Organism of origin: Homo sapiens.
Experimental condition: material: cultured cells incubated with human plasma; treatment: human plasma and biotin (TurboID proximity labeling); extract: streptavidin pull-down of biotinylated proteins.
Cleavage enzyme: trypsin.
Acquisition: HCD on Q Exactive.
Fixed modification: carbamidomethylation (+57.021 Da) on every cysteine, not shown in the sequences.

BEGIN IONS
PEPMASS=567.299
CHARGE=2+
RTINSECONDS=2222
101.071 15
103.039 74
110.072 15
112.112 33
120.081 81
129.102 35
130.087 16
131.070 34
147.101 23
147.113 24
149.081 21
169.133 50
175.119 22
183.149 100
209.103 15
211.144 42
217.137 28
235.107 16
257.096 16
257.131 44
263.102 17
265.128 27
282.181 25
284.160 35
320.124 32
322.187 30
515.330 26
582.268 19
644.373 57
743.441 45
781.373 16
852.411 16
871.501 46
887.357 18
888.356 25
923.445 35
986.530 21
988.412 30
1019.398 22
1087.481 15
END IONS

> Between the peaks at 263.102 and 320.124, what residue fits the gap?
Peak-to-peak difference 57.022; matches glycine (G), residue mass 57.021.

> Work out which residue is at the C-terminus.
Arginine (R)

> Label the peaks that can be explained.
F immonium: 120.081
y(1): 175.119
a(2): 235.107
b(2): 263.102
b(3): 320.124
y(5): 515.330
y(6): 644.373
y(7): 743.441
y(9): 871.501
y(10): 986.530

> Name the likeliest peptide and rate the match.
- FDGAVEAVAVR (99%)